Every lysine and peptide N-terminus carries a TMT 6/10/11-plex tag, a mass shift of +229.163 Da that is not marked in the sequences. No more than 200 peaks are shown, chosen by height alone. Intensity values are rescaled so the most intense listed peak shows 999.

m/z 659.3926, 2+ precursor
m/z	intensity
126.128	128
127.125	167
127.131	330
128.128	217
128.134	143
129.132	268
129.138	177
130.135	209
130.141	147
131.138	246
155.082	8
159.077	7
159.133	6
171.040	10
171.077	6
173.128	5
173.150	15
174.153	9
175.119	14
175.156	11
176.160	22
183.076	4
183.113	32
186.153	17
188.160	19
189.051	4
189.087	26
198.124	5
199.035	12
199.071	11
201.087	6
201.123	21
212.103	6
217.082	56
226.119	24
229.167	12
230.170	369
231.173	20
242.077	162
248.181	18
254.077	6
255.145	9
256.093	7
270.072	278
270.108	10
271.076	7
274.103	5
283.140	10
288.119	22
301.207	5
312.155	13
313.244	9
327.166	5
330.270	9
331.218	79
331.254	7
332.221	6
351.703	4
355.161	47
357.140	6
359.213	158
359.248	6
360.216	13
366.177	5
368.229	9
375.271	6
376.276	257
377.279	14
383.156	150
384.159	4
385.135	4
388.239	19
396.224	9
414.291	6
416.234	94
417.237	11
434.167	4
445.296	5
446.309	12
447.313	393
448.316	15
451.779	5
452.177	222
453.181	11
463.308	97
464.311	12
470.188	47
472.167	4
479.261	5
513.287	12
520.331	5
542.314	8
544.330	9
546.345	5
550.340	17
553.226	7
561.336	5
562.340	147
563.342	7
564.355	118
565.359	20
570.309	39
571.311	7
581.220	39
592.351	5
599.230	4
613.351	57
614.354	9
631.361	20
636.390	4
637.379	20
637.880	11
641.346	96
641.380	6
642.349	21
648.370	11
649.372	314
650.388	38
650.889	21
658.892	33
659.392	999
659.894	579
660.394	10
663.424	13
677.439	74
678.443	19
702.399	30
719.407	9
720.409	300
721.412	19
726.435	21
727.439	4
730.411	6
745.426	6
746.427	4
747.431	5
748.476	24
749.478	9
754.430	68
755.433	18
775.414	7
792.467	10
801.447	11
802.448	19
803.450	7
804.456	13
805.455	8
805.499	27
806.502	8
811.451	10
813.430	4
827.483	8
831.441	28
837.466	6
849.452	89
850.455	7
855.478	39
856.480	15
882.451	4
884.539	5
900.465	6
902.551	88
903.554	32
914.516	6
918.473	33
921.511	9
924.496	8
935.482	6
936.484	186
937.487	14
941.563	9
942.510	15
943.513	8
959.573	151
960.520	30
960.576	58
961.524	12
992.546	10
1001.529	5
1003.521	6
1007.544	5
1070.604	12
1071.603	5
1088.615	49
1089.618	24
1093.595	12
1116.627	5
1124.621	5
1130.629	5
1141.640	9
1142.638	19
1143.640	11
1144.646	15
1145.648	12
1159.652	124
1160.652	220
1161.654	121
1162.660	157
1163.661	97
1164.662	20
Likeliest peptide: EGPGALTSK
ID confidence: 0.99
Molecular formula: C52[13C]8H102N12[15N]2O18
Calculated monoisotopic mass: 1316.7706 Da
Precursor mass error: +0.1 ppm
Intensity explained: 58%
Bonds covered: 8 of 8
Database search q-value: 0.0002
Protein: Mitochondrial thiamine pyrophosphate carrier (Tpc1, Q7K0L7)
Residues: 70-78
Order not shown by the fragments: none
Matched peaks: 126.13 reporter ion | 127.13 reporter ion | 127.13 reporter ion | 128.13 reporter ion | 128.13 reporter ion | 129.13 reporter ion | 129.14 reporter ion | 130.14 reporter ion | 130.14 reporter ion | 131.14 reporter ion | 212.10 internal GPG | 226.12 internal PGA | 230.17 whole tag | 231.17 whole tag 13C | 283.14 internal GPGA | 331.22 a1+ | 332.22 a1+ 13C | 359.21 b1+ | 359.25 y1-NH3+ | 360.22 b1+ 13C | 376.28 y1+ | 377.28 y1+ 13C | 388.24 a2+ | 416.23 b2+ | 417.24 b2+ 13C | 445.30 y2-H2O+ | 451.78 y7++ | 463.31 y2+ | 464.31 y2+ 13C | 513.29 b3+ | 542.31 a4+ | 546.35 y3-H2O+ | 564.36 y3+ | 565.36 y3+ 13C | 570.31 b4+ | 571.31 b4+ 13C | 613.35 a5+ | 614.35 a5+ 13C | 641.35 b5+ | 642.35 b5+ 13C | 650.39 p-H2O++ | 650.89 p-H2O++ 13C | 659.39 p++ | 659.89 p++ 13C | 660.39 p++ 13C2 | 677.44 y4+ | 678.44 y4+ 13C | 726.44 a6+ | 727.44 a6+ 13C | 748.48 y5+ | 749.48 y5+ 13C | 754.43 b6+ | 755.43 b6+ 13C | 805.50 y6+ | 806.50 y6+ 13C | 827.48 a7+ | 837.47 b7-H2O+ | 855.48 b7+ | 856.48 b7+ 13C | 884.54 y7-H2O+ | 902.55 y7+ | 903.55 y7+ 13C | 914.52 a8+ | 924.50 b8-H2O+ | 941.56 y8-H2O+ | 942.51 b8+ | 943.51 b8+ 13C | 959.57 y8+ | 960.58 y8+ 13C

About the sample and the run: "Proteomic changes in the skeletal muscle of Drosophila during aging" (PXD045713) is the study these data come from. Organism: Drosophila melanogaster. Experimental condition: run type: fraction series; strain: w1118; material: thorax (skeletal muscle), male; mixed conditions: age 1 week and 8 weeks; fraction: 14. Digestion enzyme: trypsin. Spectra were recorded on Orbitrap Fusion using HCD fragmentation.